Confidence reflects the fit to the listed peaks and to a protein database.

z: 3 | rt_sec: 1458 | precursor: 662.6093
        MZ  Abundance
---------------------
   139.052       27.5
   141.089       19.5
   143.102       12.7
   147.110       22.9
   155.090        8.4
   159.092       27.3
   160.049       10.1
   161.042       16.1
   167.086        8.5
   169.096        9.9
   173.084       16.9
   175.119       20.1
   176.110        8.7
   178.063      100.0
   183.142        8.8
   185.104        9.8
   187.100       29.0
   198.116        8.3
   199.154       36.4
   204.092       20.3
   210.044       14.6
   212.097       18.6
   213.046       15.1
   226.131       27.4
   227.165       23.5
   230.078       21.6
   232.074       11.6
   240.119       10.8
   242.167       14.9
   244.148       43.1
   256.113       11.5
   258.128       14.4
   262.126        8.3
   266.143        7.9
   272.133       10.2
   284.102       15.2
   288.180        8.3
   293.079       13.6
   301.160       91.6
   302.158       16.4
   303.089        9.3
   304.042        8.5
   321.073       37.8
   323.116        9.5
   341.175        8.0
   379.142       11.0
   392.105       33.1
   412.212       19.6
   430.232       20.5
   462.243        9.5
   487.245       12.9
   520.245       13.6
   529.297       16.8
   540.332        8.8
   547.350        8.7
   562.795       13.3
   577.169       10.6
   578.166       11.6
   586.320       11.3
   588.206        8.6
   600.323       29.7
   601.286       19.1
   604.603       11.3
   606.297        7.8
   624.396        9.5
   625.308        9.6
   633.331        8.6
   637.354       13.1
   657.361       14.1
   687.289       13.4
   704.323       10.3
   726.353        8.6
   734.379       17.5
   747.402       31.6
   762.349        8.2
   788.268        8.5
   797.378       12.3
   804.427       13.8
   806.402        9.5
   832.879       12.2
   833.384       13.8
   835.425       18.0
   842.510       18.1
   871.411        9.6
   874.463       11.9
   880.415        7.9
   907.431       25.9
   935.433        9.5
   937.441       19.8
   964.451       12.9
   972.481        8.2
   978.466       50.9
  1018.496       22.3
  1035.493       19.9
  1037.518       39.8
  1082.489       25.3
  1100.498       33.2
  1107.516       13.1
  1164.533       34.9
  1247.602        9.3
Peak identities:
y1: 147.110
y4: 430.232
y5: 529.297
y7: 747.402
y8: 907.431
y9: 978.466
y10: 1107.516
y13(2+): 762.349
y15(2+): 833.384
b2: 321.073
b3: 392.105
b5: 578.166
y4-H2O: 412.212
a2: 293.079
Putative peptide: C(+57.02)C(+57.02)AADDK(+58.01)EAC(+57.02)FAVEGPK
Est. probability: 70%
Neutral mass: 1984.806 Da

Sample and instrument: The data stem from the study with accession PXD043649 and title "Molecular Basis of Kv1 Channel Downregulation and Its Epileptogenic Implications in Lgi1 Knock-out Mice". Sampled organism(s): Mus musculus. Sample details: extract: anti-Kv1.2 immunoprecipitate (CHAPS-solubilised). Proteins were proteolysed with trypsin. Instrument: Q Exactive.